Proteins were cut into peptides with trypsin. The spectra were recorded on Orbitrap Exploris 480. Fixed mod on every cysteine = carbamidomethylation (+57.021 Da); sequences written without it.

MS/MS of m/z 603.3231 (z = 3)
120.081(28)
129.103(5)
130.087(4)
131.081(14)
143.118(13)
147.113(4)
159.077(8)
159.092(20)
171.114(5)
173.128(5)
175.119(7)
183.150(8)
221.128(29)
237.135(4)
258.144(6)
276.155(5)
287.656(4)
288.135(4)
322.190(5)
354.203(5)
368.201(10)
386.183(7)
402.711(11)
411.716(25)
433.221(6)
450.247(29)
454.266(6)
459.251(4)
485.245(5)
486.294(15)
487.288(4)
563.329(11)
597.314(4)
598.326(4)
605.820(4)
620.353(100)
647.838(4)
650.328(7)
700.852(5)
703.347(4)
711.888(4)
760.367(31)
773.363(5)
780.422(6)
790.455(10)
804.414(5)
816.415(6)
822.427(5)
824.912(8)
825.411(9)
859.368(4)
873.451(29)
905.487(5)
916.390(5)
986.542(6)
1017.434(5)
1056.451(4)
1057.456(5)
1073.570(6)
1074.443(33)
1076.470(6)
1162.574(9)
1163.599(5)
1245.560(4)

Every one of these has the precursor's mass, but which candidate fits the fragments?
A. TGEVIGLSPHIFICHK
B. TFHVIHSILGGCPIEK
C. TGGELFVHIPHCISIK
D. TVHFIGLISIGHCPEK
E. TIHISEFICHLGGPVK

Candidate B: TFHVIHSILGGCPIEK.

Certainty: 0.99
Annotated peaks: y7 760.367, y8 873.451, a2 221.128, immonium F 120.081, b7²⁺ 411.716, y4 486.294, b7-H2O²⁺ 402.711, b6²⁺ 368.201, b3 386.183, y10 1073.570, y14²⁺ 780.422, y9 986.542, y2-H2O 258.144, b4 485.245, y2 276.155, b7-H2O 804.414, y1-H2O 129.103, b7 822.427, b8-H2O²⁺ 459.251, y1 147.113, y13²⁺ 711.888, y6 703.347, p-H2O³⁺ 597.314, y11²⁺ 605.820, y1-NH3 130.087